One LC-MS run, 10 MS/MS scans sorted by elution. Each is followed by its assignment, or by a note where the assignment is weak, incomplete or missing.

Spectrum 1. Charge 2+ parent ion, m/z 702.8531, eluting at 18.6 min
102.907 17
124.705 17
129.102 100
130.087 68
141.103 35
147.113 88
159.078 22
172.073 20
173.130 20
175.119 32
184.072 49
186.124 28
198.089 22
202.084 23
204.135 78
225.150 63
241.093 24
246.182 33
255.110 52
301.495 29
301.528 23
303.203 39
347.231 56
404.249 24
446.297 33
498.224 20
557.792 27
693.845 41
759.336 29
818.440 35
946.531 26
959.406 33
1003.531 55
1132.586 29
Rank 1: GGSAEGKD[+57.0215]AEVTVK [uncertain] or GGSAEGK[+57.0215]DAEVTVK [outside chance] or GGSAEGKDAE[+57.0215]VTVK [outside chance]
Localization is not certain.
Annotated peaks, taking the likeliest candidate: y1-H2O (129.102), y1-NH3 (130.087), y1 (147.113), int SA (159.078), b3-H2O (184.072), int GK (186.124), b3 (202.084), y2 (246.182), b4-H2O (255.110), y3 (347.231), y4 (446.297), y10-H2O++ (557.792), precursor-H2O++ (693.845), b8 (759.336), y7 (818.440), y8 (946.531), b10 (959.406), y9 (1003.531), y10 (1132.586)

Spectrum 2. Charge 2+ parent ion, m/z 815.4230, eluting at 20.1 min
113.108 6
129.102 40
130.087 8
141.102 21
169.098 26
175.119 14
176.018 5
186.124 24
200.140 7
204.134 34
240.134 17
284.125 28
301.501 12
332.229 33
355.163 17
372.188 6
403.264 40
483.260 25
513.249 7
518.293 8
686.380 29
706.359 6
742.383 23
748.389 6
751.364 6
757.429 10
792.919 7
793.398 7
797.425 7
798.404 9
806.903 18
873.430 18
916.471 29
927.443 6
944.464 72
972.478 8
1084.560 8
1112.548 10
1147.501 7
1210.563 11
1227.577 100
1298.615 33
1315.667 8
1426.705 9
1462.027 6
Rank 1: not identified

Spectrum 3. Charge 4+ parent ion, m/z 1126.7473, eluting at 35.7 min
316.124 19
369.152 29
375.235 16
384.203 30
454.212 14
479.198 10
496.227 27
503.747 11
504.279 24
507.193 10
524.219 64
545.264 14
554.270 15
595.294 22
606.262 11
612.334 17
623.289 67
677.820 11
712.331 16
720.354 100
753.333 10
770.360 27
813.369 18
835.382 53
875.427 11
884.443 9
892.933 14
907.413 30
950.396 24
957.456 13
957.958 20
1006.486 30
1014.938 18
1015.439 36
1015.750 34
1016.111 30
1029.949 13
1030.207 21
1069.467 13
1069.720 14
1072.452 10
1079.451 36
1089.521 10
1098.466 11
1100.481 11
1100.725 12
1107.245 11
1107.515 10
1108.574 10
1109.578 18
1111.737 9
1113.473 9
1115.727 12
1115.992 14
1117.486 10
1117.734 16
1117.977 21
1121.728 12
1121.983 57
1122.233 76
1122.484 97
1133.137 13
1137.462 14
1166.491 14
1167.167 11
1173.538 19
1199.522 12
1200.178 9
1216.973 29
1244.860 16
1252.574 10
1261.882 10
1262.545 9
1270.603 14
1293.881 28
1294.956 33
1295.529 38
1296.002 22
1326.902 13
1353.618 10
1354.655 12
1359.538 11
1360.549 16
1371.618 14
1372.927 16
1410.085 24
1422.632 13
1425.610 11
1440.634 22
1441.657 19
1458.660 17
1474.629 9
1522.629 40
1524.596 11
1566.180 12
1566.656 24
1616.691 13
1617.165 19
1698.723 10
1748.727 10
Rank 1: NNSAHVFHVTYTSPKTEGVC[+57.0215]DEC[+57.0215]GGELYQRDDDSEETVR with an M+2 precursor [secure]
Modifications: carbamidomethylation on C20 and carbamidomethylation on C23
Share of listed intensity explained: 66%
Backbone bonds with an ion: 22 of 38
Annotated peaks: b3 (316.124), b4-H2O (369.152), y3 (375.235), int HVF (384.203), b8++ (454.212), a5 (496.227), b9++ (503.747), y4 (504.279), b5-NH3 (507.193), b5 (524.219), b10-H2O++ (545.264), b10++ (554.270), a6 (595.294), b6-NH3 (606.262), int PKTEGV (612.334), b6 (623.289), b12-NH3++ (677.820), y6 (720.354), b7-NH3 (753.333), b7 (770.360), y13++ (813.369), y7 (835.382), b16-NH3++ (884.443), b16++ (892.933), b8 (907.413), y8 (950.396), b17++ (957.456), b17++ iso1 (957.958), b9 (1006.486), y17++ (1014.938), y26+++ (1015.439), y18++ (1079.451), b10-H2O (1089.521), b10 (1107.515), precursor-H2O++++ (1121.728), precursor-NH3++++ (1121.983), precursor-NH3++++ iso1 (1122.233), precursor-NH3++++ iso2 (1122.484), y20++ (1216.973), y32+++ (1244.860), b11-H2O (1252.574), b11 (1270.603), y33+++ (1293.881), y34+++ (1326.902), b12-H2O (1353.618), y23++ (1359.538), b12 (1371.618), y24++ (1410.085), b13-NH3 (1441.657), b13 (1458.660), y26++ (1522.629), y27++ (1566.180), y28++ (1616.691), y30++ (1748.727)

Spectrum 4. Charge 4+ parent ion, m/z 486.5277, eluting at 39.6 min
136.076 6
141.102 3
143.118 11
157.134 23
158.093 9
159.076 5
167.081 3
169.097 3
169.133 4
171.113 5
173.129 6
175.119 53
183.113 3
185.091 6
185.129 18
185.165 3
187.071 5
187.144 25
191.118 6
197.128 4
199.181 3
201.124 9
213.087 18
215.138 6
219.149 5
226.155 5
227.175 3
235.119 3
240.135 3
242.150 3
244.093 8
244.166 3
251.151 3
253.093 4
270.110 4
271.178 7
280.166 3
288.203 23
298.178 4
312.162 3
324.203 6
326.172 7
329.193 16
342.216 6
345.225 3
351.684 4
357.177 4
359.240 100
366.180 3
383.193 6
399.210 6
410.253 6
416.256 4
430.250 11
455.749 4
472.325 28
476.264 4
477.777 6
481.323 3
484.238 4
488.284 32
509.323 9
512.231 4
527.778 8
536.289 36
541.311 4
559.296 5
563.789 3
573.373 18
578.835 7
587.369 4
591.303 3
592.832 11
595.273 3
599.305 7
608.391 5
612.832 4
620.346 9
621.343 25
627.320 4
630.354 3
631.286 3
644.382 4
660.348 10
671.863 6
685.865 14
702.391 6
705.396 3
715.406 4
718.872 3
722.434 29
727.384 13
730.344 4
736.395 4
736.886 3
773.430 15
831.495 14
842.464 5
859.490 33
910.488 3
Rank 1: [+57.0215]-RPVVVNHPDLGETIAIR [favoured]
Annotated peaks: int LG-CO (143.118), int IA-CO (157.134), y1-NH3 (158.093), int GE-CO (159.076), int PV-CO (169.133), int LG (171.113), y1 (175.119), int PD-CO (185.091), int IA (185.129), int GE (187.071), int TI-CO (187.144), int PV (197.128), int PD (213.087), int TI (215.138), int HP (235.119), y2-NH3 (271.178), y2 (288.203), int PDL (326.172), y3-NH3 (342.216), y3 (359.240), int PDLG (383.193), b3 (410.253), b7++ (430.250), y4 (472.325), a4 (481.323), b4 (509.323), b9-NH3++ (527.778), b9++ (536.289), y5 (573.373), b10++ (592.832), b5 (608.391), b11-NH3++ (612.832), b11++ (621.343), b12++ (685.865), b6 (722.434), b13-H2O++ (727.384), b13++ (736.395), a7 (831.495), b7-NH3 (842.464), b7 (859.490)

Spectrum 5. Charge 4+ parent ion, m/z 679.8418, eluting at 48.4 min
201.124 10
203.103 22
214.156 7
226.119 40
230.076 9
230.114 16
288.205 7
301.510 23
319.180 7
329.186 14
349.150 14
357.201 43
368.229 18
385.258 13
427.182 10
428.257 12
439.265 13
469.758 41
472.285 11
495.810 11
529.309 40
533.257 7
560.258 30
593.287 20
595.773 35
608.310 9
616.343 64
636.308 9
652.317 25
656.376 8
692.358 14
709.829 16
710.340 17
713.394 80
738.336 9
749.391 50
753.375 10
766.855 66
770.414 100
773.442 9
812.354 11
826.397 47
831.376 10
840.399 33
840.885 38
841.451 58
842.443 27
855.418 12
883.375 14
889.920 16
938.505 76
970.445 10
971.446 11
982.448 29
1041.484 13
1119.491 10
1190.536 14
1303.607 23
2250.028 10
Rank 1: TTDEIDHAVHALN[+0.9840]GGFVPAGPSGSPLR [secure]
Modifications: deamidation on N13
Share of listed intensity explained: 68%
Backbone bonds with an ion: 21 of 26
Annotated peaks: b2 (203.103), int PAG (226.119), int N[+0.9840]GG (230.076), y2 (288.205), y7++ (357.201), y3-NH3 (368.229), y3 (385.258), y10++ (469.758), y4 (472.285), y5 (529.309), b5 (560.258), b11++ (595.773), y6 (616.343), b12++ (652.317), b13++ (709.829), y7 (713.394), b14++ (738.336), y8-NH3 (753.375), b15++ (766.855), y8 (770.414), b7 (812.354), b16-H2O++ (831.376), b16++ (840.399), y9 (841.451), b8 (883.375), b17++ (889.920), y10 (938.505), b9 (982.448), b10 (1119.491), b11 (1190.536), b12 (1303.607)

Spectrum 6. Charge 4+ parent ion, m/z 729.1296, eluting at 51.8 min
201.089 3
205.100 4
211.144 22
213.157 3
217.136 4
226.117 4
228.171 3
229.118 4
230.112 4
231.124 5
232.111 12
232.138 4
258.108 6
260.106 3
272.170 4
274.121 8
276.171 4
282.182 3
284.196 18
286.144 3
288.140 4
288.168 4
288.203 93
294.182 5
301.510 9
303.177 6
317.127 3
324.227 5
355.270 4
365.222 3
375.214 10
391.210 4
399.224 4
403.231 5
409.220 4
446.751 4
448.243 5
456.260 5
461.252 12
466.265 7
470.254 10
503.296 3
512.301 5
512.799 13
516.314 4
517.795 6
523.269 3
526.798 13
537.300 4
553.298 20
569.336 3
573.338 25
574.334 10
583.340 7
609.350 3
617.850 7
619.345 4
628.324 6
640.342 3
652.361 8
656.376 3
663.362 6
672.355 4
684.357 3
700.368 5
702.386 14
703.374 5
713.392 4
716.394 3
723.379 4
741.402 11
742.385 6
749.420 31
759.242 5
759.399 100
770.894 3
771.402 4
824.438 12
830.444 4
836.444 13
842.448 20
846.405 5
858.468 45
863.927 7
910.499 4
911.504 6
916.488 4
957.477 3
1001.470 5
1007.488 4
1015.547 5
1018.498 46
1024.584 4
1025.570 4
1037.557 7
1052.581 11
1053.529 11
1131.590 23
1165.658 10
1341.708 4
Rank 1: LGLVEDKPYKIFGAQAEGC[+57.0215]SPVSTAFK with an M+1 precursor [probable]
Modifications: carbamidomethylation on C19
Share of listed intensity explained: 14%
Backbone bonds with an ion: 11 of 26
Annotated peaks: y2-H2O (276.171), b3 (284.196), y2 (294.182), y3 (365.222), y7++ (375.214), y4 (466.265), b5 (512.301), y5 (553.298), y6 (652.361), y7 (749.420), b15++ (830.444), y8 (836.444), b9 (1015.547)

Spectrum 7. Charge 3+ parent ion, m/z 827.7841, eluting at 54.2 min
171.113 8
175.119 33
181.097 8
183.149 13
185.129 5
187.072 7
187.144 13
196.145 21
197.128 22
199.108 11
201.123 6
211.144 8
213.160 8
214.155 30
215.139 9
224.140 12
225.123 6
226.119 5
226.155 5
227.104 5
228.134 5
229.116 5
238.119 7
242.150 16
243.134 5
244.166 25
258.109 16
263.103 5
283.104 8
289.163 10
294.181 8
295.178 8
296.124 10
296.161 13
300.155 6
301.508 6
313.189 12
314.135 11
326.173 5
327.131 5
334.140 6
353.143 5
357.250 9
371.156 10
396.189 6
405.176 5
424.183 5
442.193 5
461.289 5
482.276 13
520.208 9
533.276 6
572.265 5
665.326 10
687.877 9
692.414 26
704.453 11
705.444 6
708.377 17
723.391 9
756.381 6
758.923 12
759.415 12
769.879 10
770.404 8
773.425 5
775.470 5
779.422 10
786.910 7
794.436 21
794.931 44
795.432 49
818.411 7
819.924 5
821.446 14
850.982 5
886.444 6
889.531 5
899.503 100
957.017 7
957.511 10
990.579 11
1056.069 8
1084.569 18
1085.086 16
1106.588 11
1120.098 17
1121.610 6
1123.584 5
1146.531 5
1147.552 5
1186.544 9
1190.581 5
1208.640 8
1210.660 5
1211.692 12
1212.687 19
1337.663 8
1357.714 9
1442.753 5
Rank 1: QLAGPTDPIAAAPGSIRGDFGTIVR with an M+1 precursor [secure]
Modifications: none
Share of listed intensity explained: 50%
Backbone bonds with an ion: 12 of 24
Annotated peaks: y1 (175.119), a2 (214.155), b2-H2O (224.140), b2-NH3 (225.123), int AGP (226.119), b2 (242.150), b3-H2O (295.178), int PTD-H2O (296.124), b3-NH3 (296.161), b3 (313.189), int PTD (314.135), int DPI (326.173), int GPTD (371.156), b7-H2O (665.326), y13++ (687.877), y6 (692.414), y14++ (723.391), y15++ (758.923), y16++ (794.436), y16++ iso1 (794.931), y16++ iso2 (795.432), precursor-H2O+++ (821.446), y17++ (850.982), b19-NH3++ (886.444), y18++ (899.503), y19++ (957.017), y19++ iso1 (957.511), y21++ (1056.069), y22++ (1084.569), b12 (1106.588), y23++ (1120.098), y13-NH3 (1357.714), b16-H2O (1442.753)

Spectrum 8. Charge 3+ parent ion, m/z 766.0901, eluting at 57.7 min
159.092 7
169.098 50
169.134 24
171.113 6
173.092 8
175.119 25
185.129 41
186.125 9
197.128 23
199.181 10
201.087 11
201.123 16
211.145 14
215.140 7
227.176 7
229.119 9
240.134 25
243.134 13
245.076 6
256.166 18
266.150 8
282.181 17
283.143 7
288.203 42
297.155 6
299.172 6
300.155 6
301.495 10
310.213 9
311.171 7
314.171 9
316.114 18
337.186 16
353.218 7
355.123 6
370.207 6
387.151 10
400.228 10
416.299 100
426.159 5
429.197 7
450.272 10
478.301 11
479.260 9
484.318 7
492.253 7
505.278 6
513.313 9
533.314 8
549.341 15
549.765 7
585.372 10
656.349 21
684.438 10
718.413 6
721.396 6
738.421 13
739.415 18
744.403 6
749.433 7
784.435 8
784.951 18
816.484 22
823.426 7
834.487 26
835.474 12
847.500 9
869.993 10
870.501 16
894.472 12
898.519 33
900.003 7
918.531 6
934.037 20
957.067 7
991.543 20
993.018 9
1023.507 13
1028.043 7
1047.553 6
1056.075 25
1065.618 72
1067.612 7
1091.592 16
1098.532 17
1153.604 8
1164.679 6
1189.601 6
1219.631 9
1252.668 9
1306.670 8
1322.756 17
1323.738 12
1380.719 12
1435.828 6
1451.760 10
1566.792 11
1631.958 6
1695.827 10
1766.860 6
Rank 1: IAEDAGAVAVMALERVPADIRK with an M+1 precursor [probable]
Modifications: none
Share of listed intensity explained: 35%
Backbone bonds with an ion: 10 of 21
Annotated peaks: b2 (185.129), int AGAV (299.172), int ADI (300.155), b3 (314.171), int AED (316.114), int AEDA (387.151), y3 (416.299), b4 (429.197), y4-H2O (513.313), y9-H2O++ (533.314), y13++ (749.433), y14++ (784.951), y15++ (834.487), y16++ (869.993), y16++ iso1 (870.501), y17++ (898.519), y18++ (934.037), y19++ (991.543), y20-NH3++ (1047.553), y20++ (1056.075), y9-H2O (1065.618), y21++ (1091.592)

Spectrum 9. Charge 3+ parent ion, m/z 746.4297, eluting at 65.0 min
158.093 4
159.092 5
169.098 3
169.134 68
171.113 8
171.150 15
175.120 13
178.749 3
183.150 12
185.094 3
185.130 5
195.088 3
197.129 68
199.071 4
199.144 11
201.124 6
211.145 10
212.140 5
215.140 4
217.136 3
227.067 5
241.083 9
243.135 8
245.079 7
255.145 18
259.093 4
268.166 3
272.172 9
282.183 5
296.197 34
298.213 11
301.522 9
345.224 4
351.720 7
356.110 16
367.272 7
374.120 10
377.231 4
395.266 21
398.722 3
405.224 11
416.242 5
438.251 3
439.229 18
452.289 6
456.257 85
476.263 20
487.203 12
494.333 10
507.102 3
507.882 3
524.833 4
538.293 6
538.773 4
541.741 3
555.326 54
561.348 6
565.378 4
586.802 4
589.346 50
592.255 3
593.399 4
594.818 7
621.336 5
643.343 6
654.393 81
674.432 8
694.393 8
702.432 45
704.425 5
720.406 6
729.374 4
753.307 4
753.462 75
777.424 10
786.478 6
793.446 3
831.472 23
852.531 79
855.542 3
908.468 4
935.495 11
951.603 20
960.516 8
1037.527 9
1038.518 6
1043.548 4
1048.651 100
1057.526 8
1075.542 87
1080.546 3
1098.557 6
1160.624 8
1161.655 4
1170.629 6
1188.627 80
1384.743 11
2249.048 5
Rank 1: HGPIALIEEDLPVVVVVPSPR with an M+1 precursor [secure]
Modifications: none
Share of listed intensity explained: 86%
Backbone bonds with an ion: 17 of 20
Annotated peaks: y1-NH3 (158.093), int PV-CO (169.134), int VV-CO (171.150), y1 (175.120), int PI-CO (183.150), int PS (185.094), int IA (185.130), b2 (195.088), int PV (197.129), int VV (199.144), int PI (211.145), int IE-CO (215.140), int ED-H2O (227.067), int EE-H2O (241.083), int IE (243.135), int ED (245.079), y2-NH3 (255.145), int EE (259.093), int GPI (268.166), y2 (272.172), int PIA (282.183), int PVV (296.197), int IAL (298.213), b7++ (351.720), int EED-H2O (356.110), int EED (374.120), y7++ (377.231), int PIAL (395.266), b4 (405.224), b8++ (416.242), y4-H2O (438.251), y4-NH3 (439.229), y4 (456.257), b5 (476.263), int IEED (487.203), int PVVVV (494.333), y10++ (524.833), y5-NH3 (538.293), y5 (555.326), a6 (561.348), b6 (589.346), int PVVVVV (593.399), b11++ (594.818), b12++ (643.343), y6 (654.393), a7 (674.432), b7 (702.432), y7 (753.462), b8 (831.472), y8 (852.531), y9 (951.603), b9 (960.516), y10 (1048.651), b10-H2O (1057.526), b10 (1075.542), b11 (1188.627), b13 (1384.743)

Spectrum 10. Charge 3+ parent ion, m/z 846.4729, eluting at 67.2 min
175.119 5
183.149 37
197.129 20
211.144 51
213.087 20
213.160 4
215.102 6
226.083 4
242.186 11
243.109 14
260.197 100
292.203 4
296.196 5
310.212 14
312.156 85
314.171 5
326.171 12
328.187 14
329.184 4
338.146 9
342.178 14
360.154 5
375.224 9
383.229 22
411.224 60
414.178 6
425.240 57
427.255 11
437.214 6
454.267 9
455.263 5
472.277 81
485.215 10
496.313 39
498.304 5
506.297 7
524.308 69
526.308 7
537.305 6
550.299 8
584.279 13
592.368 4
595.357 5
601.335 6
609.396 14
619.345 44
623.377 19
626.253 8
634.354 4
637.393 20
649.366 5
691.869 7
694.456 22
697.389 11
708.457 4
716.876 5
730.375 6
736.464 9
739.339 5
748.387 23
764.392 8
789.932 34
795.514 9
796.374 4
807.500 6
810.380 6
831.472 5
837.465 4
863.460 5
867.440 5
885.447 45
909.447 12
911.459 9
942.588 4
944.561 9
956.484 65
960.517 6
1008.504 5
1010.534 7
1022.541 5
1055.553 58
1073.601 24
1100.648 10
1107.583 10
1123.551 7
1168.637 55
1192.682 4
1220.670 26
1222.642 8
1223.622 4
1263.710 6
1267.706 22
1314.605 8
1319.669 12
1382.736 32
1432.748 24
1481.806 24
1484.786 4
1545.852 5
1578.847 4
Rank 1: NQVLAPM[+15.9949]IGLGYYGTFTPPVILR with an M+1 precursor [favoured]
Annotated peaks: y1 (175.119), b2-NH3 (226.083), b2 (243.109), b3 (342.178), b4 (455.263), y6 (694.456), y14-H2O++ (789.932), y7 (795.514), y8 (942.588), y10 (1100.648), y11 (1263.710)

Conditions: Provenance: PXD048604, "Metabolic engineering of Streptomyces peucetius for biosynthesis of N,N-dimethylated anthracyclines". Sample: Streptomyces peucetius subsp. caesius. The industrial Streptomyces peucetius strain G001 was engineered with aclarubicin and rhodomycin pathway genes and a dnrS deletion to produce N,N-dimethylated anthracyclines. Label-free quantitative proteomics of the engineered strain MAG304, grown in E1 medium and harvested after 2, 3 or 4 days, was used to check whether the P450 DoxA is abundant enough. The sample was digested using trypsin. Spectra were acquired by HCD fragmentation; the instrument was Q Exactive HF.